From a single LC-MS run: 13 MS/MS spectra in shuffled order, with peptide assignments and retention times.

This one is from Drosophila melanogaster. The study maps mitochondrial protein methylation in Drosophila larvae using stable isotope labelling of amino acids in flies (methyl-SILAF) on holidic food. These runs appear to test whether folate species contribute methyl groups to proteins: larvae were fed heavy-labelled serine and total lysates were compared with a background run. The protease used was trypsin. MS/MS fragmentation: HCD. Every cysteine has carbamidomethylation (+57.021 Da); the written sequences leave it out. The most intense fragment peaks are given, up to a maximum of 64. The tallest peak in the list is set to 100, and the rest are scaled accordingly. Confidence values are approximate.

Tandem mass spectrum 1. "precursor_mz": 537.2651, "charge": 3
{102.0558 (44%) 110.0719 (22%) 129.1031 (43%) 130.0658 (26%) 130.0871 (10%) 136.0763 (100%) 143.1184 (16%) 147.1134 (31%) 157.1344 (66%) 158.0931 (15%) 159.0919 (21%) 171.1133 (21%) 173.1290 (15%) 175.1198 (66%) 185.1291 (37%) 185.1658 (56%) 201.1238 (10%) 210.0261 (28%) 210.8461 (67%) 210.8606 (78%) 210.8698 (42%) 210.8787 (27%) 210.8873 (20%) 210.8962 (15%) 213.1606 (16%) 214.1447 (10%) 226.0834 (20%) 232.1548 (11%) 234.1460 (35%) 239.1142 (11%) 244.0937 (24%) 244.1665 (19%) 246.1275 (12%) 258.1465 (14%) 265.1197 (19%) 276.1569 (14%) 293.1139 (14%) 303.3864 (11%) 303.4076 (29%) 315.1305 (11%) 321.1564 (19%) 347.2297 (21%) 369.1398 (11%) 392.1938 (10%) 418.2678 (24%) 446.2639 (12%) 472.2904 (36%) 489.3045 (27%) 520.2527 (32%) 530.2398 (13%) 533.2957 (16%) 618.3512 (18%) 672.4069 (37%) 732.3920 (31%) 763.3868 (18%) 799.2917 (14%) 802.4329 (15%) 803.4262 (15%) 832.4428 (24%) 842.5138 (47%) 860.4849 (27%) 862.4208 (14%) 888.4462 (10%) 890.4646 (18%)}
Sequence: ALYENESANEAALSK, probability 0.99
Matched peaks: 136.08 is Y immonium | 157.13 is a2 | 102.06 is E immonium | 129.10 is y1-H2O | 185.13 is b2 | 234.15 is y2 | 147.11 is y1 | 732.39 is y7 | 489.30 is y5 | 418.27 is y4 | 347.23 is y3 | 618.35 is y6 | 890.46 is y9 | 803.43 is y8 | 315.13 is int ANE | 201.12 is y4-NH3++ | 130.09 is y1-NH3
Looks chimeric with: THAYGWETESAVEK, 3+, precursor 536.59. Ions: 239.11 is b2 | 276.16 is y2 | 446.26 is y4 | 530.24 is b5 | 533.30 is y5 | 763.39 is y7
Elution time: 73.9 minutes

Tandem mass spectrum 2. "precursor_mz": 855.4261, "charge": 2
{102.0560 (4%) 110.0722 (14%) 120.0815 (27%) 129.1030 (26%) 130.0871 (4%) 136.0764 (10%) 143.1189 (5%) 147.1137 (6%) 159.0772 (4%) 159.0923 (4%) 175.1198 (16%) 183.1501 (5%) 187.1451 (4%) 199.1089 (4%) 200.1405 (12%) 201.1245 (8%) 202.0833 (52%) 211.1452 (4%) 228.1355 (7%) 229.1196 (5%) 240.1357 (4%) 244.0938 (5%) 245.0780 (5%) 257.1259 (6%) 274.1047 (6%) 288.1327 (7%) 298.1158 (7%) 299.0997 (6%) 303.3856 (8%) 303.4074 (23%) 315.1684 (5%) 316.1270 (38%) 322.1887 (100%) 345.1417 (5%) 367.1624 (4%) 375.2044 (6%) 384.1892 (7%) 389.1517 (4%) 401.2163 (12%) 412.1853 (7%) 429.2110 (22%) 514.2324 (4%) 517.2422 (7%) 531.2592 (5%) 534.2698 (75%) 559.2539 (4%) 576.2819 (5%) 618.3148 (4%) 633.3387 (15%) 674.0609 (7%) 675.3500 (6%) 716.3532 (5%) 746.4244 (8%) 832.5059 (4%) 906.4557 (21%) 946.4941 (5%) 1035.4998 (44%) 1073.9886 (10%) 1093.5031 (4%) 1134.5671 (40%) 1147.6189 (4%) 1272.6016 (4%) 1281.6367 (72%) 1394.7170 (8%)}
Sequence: NSNIFVECLVPDFR, probability 0.99
Matched peaks: 322.19 is y2 | 534.27 is y4 | 1281.64 is y10 | 202.08 is b2 | 1035.50 is y8 | 1134.57 is y9 | 316.13 is b3 | 120.08 is F immonium | 429.21 is b4 | 906.46 is y7 | 175.12 is y1 | 633.34 is y5 | 200.14 is int NI-CO | 401.22 is a4 | 746.42 is y6 | 1394.72 is y11 | 201.12 is int VE-CO | 288.13 is a3 | 298.12 is b3-H2O | 412.19 is b4-NH3 | 517.24 is y4-NH3 | 228.14 is int NI | 299.10 is b3-NH3 | 675.35 is b6 | 375.20 is int NIF | 229.12 is int VE | 315.17 is int SNI | 576.28 is b5 | 102.06 is E immonium | 559.25 is b5-NH3 | 389.15 is int VEC
Elution time: 136.0 minutes

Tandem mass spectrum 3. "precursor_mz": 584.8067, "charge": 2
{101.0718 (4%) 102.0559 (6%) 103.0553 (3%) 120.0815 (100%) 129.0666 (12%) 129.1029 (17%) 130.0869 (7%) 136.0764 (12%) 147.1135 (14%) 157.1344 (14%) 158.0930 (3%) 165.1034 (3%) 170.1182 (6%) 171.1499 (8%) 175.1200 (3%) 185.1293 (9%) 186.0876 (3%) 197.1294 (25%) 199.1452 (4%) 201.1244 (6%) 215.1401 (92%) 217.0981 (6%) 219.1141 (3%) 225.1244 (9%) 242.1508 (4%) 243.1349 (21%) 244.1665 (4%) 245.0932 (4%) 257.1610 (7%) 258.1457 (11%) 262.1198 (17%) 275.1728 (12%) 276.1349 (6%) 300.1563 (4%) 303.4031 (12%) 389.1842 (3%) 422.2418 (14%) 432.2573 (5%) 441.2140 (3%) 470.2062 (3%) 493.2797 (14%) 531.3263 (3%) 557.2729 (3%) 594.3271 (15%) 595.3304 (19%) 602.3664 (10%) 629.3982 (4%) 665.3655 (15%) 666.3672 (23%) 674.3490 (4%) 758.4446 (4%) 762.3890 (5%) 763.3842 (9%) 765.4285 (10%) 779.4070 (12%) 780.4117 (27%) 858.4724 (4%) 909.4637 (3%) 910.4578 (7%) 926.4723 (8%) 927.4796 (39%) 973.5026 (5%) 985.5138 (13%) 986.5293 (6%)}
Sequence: EIFNATAFQK, probability 0.99
Matched peaks: 120.08 is F immonium | 215.14 is a2 | 243.13 is b2 | 262.12 is int FN | 129.10 is y1-H2O | 665.37 is y6 | 594.33 is y5 | 147.11 is y1 | 422.24 is y3 | 493.28 is y4 | 275.17 is y2 | 779.41 is y7 | 258.15 is y2-NH3 | 225.12 is b2-H2O | 926.47 is y8 | 130.09 is y1-NH3 | 257.16 is y2-H2O | 276.13 is int FQ | 102.06 is a1 | 762.39 is y7-NH3 | 101.07 is Q immonium | 186.09 is int NA | 557.27 is b5-H2O | 219.11 is int AF | 158.09 is int NA-CO
Looks chimeric with: ALGYYAVVTGR, 2+, precursor 585.32. Ions: 175.12 is y1 | 185.13 is b2 | 242.15 is b3 | 432.26 is y4 | 531.33 is y5 | 602.37 is y6 | 765.43 is y7 | 985.51 is y9
Elution time: 94.5 minutes

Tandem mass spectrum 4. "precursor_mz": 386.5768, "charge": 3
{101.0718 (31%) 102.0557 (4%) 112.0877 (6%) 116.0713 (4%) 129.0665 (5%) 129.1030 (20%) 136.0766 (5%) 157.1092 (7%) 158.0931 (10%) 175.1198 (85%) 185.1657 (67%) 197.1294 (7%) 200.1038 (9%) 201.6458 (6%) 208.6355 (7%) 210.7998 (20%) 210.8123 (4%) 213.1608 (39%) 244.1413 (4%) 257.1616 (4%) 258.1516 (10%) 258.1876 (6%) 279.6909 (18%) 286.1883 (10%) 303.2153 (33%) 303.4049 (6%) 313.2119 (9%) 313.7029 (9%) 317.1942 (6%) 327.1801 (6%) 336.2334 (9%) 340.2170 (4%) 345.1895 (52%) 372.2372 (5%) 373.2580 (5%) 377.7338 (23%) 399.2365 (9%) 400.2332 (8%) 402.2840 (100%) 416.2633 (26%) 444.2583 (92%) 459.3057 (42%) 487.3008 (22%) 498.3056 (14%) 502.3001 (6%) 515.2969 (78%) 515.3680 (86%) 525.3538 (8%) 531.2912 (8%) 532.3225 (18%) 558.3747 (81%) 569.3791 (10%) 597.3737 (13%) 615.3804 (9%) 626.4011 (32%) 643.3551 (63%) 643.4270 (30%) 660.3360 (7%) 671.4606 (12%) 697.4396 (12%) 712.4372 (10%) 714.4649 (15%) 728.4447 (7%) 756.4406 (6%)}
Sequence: RSTVAQIVKR, probability 0.99
Matched peaks: 402.28 is y3 | 444.26 is b4 | 515.37 is y4 | 175.12 is y1 | 515.30 is b5 | 185.17 is int IV-CO | 643.36 is b6 | 345.19 is b3 | 213.16 is int IV | 303.22 is y2 | 626.40 is y5-NH3 | 101.07 is Q immonium | 643.43 is y5 | 416.26 is a4 | 487.30 is a5 | 714.46 is y6 | 697.44 is y6-NH3 | 286.19 is y2-NH3 | 258.15 is b5++ | 158.09 is y1-NH3 | 200.10 is int AQ | 313.70 is y5-NH3++ | 728.44 is a7 | 157.11 is y1-H2O | 201.65 is y3++ | 258.19 is y4++ | 327.18 is b3-H2O | 756.44 is b7 | 112.09 is R-NH3 immonium | 317.19 is a3 | 244.14 is b2
Elution time: 50.4 minutes

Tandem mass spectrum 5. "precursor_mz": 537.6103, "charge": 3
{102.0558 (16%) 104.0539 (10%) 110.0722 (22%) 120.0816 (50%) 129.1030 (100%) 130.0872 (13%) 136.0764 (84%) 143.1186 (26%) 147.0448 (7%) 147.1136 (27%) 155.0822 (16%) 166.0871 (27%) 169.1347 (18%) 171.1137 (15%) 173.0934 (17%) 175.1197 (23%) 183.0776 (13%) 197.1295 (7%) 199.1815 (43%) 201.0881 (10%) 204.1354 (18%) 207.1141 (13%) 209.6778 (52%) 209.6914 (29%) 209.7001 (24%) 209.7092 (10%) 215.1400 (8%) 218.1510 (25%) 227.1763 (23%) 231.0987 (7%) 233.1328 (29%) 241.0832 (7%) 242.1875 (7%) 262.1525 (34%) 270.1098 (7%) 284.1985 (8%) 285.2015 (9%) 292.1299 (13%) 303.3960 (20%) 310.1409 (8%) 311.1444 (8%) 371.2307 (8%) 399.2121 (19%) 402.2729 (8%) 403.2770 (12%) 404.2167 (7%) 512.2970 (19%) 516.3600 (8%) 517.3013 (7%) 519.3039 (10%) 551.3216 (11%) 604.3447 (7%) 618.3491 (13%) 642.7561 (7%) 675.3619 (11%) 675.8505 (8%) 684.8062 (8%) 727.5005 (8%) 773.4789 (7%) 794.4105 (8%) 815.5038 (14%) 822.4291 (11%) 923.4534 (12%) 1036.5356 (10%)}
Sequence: M[+15.9949]IADKIENEFSIGK, probability 0.99
Matched peaks: 129.10 is y1-H2O | 120.08 is F immonium | 233.13 is a2 | 147.11 is y1 | 204.14 is y2 | 102.06 is E immonium | 130.09 is y1-NH3 | 923.45 is y8 | 551.32 is y5 | 104.05 is M immonium | 1036.54 is y9 | 675.85 is y12++ | 794.41 is y7 | 197.13 is b2-CH4SO
Elution time: 100.0 minutes

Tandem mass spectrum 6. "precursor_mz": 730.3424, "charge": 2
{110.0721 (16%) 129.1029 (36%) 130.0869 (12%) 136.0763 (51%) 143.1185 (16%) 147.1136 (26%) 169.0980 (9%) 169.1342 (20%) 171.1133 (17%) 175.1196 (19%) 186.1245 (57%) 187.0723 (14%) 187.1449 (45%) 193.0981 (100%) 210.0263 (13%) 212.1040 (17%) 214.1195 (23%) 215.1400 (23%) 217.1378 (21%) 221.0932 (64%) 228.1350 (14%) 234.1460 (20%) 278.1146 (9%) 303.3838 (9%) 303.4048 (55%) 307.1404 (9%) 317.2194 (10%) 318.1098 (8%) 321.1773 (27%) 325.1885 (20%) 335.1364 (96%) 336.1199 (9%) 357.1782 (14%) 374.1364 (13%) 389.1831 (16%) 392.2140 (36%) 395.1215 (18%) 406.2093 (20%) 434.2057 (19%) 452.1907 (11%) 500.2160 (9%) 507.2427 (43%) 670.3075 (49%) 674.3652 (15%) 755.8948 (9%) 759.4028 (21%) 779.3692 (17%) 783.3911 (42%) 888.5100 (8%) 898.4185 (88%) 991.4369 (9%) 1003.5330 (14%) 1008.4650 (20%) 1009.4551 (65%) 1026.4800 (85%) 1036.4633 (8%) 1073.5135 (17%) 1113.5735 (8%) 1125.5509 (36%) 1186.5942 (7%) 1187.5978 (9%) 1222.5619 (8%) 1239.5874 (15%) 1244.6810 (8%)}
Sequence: GYNVQDLYDASSK, probability 0.99
Matched peaks: 193.10 is a2 | 335.14 is b3 | 898.42 is y8 | 1026.48 is y9 | 1009.46 is y9-NH3 | 221.09 is b2 | 186.12 is int NV-CO | 136.08 is Y immonium | 670.31 is y6 | 507.24 is y5 | 783.39 is y7 | 1125.55 is y10 | 392.21 is y4 | 129.10 is y1-H2O | 321.18 is y3 | 147.11 is y1 | 214.12 is int NV | 406.21 is a4 | 1008.47 is y9-H2O | 234.15 is y2 | 434.21 is b4 | 1239.59 is y11 | 228.14 is int VQ | 187.07 is int DA | 357.18 is int QDL | 130.09 is y1-NH3 | 307.14 is a3 | 278.11 is int YN | 1222.56 is y11-NH3 | 318.11 is b3-NH3
Elution time: 92.8 minutes

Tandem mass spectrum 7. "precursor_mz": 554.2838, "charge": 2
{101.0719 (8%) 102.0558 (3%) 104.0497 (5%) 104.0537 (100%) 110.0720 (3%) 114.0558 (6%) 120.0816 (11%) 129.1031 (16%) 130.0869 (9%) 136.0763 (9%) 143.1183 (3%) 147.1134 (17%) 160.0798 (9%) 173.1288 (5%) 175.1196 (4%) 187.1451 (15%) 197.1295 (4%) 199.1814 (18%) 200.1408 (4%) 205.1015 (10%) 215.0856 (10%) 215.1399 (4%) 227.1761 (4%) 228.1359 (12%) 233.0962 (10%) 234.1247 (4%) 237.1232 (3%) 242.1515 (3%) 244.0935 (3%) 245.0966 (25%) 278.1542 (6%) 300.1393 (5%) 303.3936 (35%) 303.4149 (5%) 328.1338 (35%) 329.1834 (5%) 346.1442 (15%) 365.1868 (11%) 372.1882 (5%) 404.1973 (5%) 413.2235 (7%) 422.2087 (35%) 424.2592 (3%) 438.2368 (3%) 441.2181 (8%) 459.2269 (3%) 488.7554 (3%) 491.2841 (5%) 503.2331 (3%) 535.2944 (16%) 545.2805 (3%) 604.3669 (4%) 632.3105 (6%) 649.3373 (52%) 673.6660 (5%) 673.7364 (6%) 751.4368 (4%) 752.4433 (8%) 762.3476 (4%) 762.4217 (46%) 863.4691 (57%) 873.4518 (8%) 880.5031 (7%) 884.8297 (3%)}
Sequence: [+42.0106]-AMTLNIGSMK, probability 0.99
Matched peaks: 104.05 is M immonium | 863.47 is y8 | 649.34 is y6 | 762.42 is y7 | 328.13 is b3-H2O | 422.21 is y4 | 245.10 is b2 | 147.11 is y1 | 129.10 is y1-H2O | 535.29 is y5 | 187.15 is int TL-CO | 346.14 is b3 | 228.14 is int LN | 365.19 is y3 | 215.09 is int MT-H2O | 205.10 is int MT-CO | 233.10 is int MT | 130.09 is y1-NH3 | 441.22 is b4-H2O | 114.06 is b1 | 278.15 is y2 | 632.31 is y6-NH3 | 404.20 is y4-H2O | 329.18 is int TLN | 372.19 is int NIGS | 215.14 is int TL | 197.13 is int TL-H2O | 200.14 is int LN-CO | 488.76 is y9-H2O++ | 459.23 is b4 | 545.28 is precursor-H2O++
Elution time: 115.1 minutes

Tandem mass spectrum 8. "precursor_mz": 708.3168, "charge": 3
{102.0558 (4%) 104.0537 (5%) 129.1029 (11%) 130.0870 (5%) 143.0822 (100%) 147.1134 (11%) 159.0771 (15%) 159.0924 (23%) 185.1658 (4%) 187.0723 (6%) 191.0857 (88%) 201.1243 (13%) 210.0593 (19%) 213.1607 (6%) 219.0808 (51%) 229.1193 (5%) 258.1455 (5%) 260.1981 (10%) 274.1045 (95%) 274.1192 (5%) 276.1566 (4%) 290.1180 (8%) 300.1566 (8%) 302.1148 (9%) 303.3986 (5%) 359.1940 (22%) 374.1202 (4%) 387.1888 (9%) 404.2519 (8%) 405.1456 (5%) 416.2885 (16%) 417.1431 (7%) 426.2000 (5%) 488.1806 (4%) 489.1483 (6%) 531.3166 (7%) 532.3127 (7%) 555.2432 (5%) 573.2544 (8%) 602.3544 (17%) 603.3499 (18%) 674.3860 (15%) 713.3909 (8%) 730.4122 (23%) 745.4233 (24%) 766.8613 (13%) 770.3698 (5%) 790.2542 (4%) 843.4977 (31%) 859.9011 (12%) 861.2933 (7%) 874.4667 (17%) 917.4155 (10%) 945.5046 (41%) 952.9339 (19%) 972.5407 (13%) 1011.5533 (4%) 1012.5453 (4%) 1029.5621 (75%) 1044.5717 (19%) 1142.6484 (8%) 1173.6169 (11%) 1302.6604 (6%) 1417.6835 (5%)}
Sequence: SMADWDDEEVAEAAAQKEK, probability 0.99
Matched peaks: 143.08 is int AA | 191.09 is a2 | 219.08 is b2 | 945.50 is y9 | 745.42 is y7 | 159.09 is W immonium | 1044.57 is y10 | 952.93 is y17++ | 603.35 is y5 | 874.47 is y8 | 674.39 is y6 | 766.86 is y14++ | 201.12 is int EV-CO | 859.90 is y15++ | 1173.62 is y11 | 147.11 is y1 | 129.10 is y1-H2O | 917.42 is y16++ | 302.11 is int DW | 404.25 is y3 | 290.12 is b3 | 300.16 is int EVA | 532.31 is y4 | 417.14 is int DWD | 489.15 is int DDEE | 1302.66 is y12 | 187.07 is int AD | 229.12 is int EV | 1417.68 is y13 | 405.15 is b4 | 130.09 is y1-NH3 | 274.12 is int DW-CO | 104.05 is M immonium | 258.15 is y2-H2O | 276.16 is y2 | 374.12 is int DEE | 102.06 is E immonium | 488.18 is int ADWD
Looks chimeric with: TGDIGEIQADGVLK, 2+, precursor 708.38. Ions: 159.08 is b2 | 260.20 is y2 | 274.10 is b3 | 387.19 is b4 | 416.29 is y4 | 531.32 is y5 | 573.25 is b6 | 602.35 is y6 | 730.41 is y7 | 843.50 is y8 | 972.54 is y9 | 1029.56 is y10 | 1142.65 is y11
Elution time: 93.5 minutes

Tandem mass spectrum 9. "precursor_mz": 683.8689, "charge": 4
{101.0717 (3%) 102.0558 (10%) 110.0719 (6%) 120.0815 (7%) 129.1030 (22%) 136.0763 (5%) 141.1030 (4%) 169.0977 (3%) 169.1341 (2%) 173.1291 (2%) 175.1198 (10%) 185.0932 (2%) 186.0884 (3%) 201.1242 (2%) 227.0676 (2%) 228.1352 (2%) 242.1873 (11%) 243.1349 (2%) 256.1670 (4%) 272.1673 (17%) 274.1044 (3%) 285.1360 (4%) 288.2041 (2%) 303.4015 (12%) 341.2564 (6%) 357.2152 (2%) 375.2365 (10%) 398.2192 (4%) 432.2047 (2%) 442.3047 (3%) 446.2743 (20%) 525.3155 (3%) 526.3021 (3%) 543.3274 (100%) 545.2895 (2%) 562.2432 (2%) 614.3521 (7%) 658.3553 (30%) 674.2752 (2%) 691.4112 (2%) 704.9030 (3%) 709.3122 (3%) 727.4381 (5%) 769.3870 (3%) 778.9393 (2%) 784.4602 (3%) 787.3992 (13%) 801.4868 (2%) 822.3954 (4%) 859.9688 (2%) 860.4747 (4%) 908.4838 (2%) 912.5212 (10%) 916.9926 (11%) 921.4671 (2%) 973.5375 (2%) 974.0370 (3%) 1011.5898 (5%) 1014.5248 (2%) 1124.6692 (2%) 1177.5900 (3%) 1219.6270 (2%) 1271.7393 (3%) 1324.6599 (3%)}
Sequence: LKVTGDLGQVLFHFYNLEDPASIR, probability 0.98
Matched peaks: 543.33 is y5 | 658.36 is y6 | 446.27 is y4 | 272.17 is y5++ | 787.40 is y7 | 242.19 is b2 | 916.99 is b16++ | 102.06 is E immonium | 175.12 is y1 | 375.24 is y3 | 912.52 is b9 | 120.08 is F immonium | 614.35 is b6 | 110.07 is H immonium | 341.26 is b3 | 136.08 is Y immonium | 727.44 is b7 | 1011.59 is b10 | 398.22 is int LFH | 860.47 is b15++ isotope | 141.10 is int PA-CO | 285.14 is int FH | 526.30 is y5-NH3 | 1177.59 is y10 | 1324.66 is y11 | 974.04 is b17++ isotope | 784.46 is b8 | 186.09 is int GQ | 274.10 is int TGD | 704.90 is b13++ | 169.10 is int PA | 101.07 is Q immonium | 1271.74 is b12 | 769.39 is y7-H2O | 442.30 is b4 | 525.32 is y5-H2O | 228.14 is int QV | 859.97 is b15++ | 173.13 is int VT-CO | 562.24 is int HFYN | 1124.67 is b11 | 243.13 is int LE | 201.12 is int VT | 545.29 is int LFHF | 288.20 is y2 | 432.20 is int FHF | 973.54 is b17++ | 1014.52 is y9 | 908.48 is b16-NH3++
Elution time: 139.6 minutes

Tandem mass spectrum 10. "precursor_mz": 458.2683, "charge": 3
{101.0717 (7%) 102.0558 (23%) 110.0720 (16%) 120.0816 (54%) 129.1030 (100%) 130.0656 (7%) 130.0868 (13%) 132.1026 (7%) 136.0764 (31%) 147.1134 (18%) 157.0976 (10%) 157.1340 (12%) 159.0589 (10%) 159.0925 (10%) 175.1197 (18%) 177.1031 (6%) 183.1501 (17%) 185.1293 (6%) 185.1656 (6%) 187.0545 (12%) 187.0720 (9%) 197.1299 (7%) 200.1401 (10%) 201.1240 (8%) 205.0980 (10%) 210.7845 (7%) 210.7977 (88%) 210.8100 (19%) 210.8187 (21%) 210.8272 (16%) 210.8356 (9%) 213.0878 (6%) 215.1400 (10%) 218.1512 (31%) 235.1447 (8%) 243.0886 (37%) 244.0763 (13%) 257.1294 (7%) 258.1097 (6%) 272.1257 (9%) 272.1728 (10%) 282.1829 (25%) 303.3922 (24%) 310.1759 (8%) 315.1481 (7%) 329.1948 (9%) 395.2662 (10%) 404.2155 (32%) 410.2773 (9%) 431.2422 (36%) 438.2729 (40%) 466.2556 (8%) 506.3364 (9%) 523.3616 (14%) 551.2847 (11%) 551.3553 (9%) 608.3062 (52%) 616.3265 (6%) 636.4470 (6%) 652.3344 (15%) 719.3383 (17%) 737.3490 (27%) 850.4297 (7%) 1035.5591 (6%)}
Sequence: IKPLAIEGFGEAK, probability 0.99
Matched peaks: 129.10 is y1-H2O | 120.08 is F immonium | 608.31 is y6 | 404.22 is y4 | 218.15 is y2 | 737.35 is y7 | 282.18 is int PLA | 102.06 is E immonium | 147.11 is y1 | 719.34 is y7-H2O | 523.36 is b5 | 130.09 is y1-NH3 | 551.28 is y5 | 395.27 is int PLAI | 200.14 is y2-H2O | 506.34 is b5-NH3 | 410.28 is int KPLA | 201.12 is y2-NH3 | 850.43 is y8 | 258.11 is int GEA | 636.45 is b6
Elution time: 98.6 minutes

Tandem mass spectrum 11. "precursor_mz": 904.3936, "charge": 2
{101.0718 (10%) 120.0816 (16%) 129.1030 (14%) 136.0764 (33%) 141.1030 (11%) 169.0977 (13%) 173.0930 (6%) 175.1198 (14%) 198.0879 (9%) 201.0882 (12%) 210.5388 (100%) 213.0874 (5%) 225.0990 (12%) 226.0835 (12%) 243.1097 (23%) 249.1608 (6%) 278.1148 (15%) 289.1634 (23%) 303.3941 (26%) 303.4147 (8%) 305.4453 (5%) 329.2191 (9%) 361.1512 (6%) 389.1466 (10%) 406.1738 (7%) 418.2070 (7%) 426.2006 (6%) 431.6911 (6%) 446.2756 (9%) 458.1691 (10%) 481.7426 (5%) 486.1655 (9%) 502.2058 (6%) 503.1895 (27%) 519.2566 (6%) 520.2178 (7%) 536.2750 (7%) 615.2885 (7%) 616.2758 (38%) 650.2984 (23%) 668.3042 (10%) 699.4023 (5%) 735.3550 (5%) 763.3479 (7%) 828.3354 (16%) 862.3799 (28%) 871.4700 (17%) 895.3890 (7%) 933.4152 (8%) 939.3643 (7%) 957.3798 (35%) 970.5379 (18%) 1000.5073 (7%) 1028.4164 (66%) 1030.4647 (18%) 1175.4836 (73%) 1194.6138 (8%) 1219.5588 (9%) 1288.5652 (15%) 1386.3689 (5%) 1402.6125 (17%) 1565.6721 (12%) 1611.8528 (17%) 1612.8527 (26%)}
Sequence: QNYNLFAECSYEGGR, probability 0.99
Matched peaks: 1175.48 is y10 | 1028.42 is y9 | 616.28 is b5-NH3 | 957.38 is y8 | 136.08 is Y immonium | 503.19 is b4-NH3 | 289.16 is y3 | 243.11 is b2 | 650.30 is y6-H2O | 1402.61 is y12 | 828.34 is y7 | 120.08 is F immonium | 1288.57 is y11 | 278.11 is int NY | 175.12 is y1 | 226.08 is b2-NH3 | 225.10 is b2-H2O | 201.09 is int AE | 1565.67 is y13 | 389.15 is b3-NH3 | 668.30 is y6 | 101.07 is a1 | 406.17 is b3 | 615.29 is b5-H2O | 763.35 is b6-NH3 | 895.39 is precursor-H2O++ | 939.36 is y8-H2O | 418.21 is y4 | 520.22 is b4 | 502.21 is b4-H2O | 173.09 is int AE-CO
Elution time: 101.1 minutes

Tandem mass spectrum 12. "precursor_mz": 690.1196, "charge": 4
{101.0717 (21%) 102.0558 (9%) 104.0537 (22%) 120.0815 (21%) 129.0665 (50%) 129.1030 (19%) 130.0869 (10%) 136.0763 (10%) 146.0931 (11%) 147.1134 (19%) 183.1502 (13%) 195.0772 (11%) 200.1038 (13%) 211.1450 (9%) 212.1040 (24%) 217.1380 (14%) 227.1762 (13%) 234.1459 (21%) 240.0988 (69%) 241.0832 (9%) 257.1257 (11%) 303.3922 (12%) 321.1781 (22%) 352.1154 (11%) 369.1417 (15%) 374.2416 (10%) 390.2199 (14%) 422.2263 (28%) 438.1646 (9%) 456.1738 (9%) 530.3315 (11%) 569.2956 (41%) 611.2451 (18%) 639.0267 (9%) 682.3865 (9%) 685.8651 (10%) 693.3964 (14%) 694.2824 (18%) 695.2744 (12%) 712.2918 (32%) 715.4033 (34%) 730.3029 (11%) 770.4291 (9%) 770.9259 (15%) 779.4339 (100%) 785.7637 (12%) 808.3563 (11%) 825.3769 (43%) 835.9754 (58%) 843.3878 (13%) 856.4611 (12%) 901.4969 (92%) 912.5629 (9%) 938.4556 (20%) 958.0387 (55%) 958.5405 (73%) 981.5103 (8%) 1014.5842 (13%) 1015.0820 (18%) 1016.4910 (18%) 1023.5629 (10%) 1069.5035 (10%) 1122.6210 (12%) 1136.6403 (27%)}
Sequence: QQEQDTLLMIQHRPLFPIFTSSK, probability 0.99
Matched peaks: 779.43 is y7 | 901.50 is y15++ | 958.54 is y16++ isotope | 240.10 is b2-NH3 | 835.98 is y14++ | 958.04 is y16++ | 825.38 is b7-H2O | 569.30 is y5 | 715.40 is y12++ | 712.29 is b6-H2O | 422.23 is y4 | 1136.64 is y10 | 321.18 is y3 | 104.05 is M immonium | 120.08 is F immonium | 234.15 is y2 | 101.07 is a1 | 938.46 is b8-H2O | 147.11 is y1 | 129.10 is y1-H2O | 1015.08 is y17++ isotope | 611.25 is b5-H2O | 770.93 is y13-NH3++ | 369.14 is b3-NH3 | 390.22 is y7++ | 183.15 is int PL-CO | 843.39 is b7 | 1014.58 is y17++ | 227.18 is int LL | 1122.62 is y19++ | 257.13 is b2 | 730.30 is b6 | 130.09 is y1-NH3 | 685.87 is precursor-NH3++++ | 1069.50 is b9-H2O | 682.39 is y6 | 211.15 is int PL | 770.43 is y13-H2O++ | 102.06 is E immonium | 639.03 is y16+++ | 981.51 is b16-NH3++
Elution time: 134.3 minutes

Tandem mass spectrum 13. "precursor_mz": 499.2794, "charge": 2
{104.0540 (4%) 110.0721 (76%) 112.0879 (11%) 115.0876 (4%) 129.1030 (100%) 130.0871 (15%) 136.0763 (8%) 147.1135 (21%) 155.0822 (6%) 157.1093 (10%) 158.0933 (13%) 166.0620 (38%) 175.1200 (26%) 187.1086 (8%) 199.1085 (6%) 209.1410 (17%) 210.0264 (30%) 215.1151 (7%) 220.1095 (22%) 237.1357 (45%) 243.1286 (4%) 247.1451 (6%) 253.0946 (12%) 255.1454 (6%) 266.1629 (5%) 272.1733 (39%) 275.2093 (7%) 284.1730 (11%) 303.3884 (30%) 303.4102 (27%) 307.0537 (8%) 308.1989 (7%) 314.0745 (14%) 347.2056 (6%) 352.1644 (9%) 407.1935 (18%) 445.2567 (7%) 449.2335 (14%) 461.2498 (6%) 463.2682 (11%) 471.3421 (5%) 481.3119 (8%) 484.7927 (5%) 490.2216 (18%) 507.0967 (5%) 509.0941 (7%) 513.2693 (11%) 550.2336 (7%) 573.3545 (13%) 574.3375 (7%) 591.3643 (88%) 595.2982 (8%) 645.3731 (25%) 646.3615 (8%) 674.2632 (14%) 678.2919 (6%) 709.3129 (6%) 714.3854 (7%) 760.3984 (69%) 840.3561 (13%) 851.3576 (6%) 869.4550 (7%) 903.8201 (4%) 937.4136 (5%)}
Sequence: KYDPPLHK, probability 0.95
Matched peaks: 129.10 is y1-H2O | 591.36 is y5 | 110.07 is H immonium | 147.11 is y1 | 407.19 is b3 | 130.09 is y1-NH3 | 284.17 is y2 | 136.08 is Y immonium | 869.46 is y7 | 714.39 is b6 | 308.20 is int PPL | 445.26 is int PPLH | 574.34 is y5-NH3 | 266.16 is y2-H2O
Looks chimeric with: VHDALNATR, 2+, precursor 498.77. Ions: 175.12 is y1 | 237.14 is b2 | 347.21 is y3 | 352.16 is b3 | 461.25 is y4 | 645.37 is y6 | 760.40 is y7
Elution time: 45.2 minutes